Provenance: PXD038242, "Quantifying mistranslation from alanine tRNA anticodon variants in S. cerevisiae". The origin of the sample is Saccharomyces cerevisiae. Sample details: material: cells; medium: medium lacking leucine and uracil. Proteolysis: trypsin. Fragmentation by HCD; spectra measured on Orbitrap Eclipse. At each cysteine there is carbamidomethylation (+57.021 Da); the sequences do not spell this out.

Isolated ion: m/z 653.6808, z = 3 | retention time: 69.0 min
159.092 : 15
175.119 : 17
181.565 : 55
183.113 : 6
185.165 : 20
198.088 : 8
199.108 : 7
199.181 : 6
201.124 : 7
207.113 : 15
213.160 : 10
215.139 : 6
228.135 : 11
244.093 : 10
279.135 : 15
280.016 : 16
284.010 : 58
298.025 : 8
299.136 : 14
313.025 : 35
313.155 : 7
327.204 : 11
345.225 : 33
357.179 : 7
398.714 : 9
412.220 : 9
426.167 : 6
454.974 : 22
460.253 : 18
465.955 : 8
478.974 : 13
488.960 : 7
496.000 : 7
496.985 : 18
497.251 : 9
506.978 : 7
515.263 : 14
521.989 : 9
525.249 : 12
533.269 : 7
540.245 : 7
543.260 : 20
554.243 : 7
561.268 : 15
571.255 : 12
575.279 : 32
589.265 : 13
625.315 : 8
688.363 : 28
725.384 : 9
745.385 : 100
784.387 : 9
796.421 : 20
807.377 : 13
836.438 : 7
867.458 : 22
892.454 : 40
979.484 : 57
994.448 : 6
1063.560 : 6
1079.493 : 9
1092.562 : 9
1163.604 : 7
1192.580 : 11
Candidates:
1. VINEPTAAALSFGIDDK(ac)R - near certain, 99%
Mods: acetylation on K17
Error: +4.9 ppm
Share of listed intensity explained: 49%
Bond coverage: 13 of 17
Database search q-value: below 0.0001
From protein: Iron-sulfur cluster biogenesis chaperone, mitochondrial (SSQ1, Q05931)
Protein positions: 208-225
Organism: Saccharomyces cerevisiae
Observed mass: 1958.021 Da
Stretches of unproven order: V1-I2, E4-A7
Peak annotations: 175.119 -> y1+, 183.113 -> internal LS-H2O, 185.165 -> a2+, 199.108 -> internal PT, 201.124 -> internal LS, 213.160 -> b2+, 228.135 -> internal IN, 244.093 -> internal NE, 279.135 -> y4-H2O++, 327.204 -> b3+, 345.225 -> y2+, 357.179 -> internal INE, 412.220 -> internal PTAAA, 460.253 -> y3+, 575.279 -> y4+, 688.363 -> y5+, 725.384 -> b7+, 745.385 -> y6+, 796.421 -> b8+, 867.458 -> b9+, 892.454 -> y7+, 979.484 -> y8+, 1092.562 -> y9+, 1163.604 -> y10+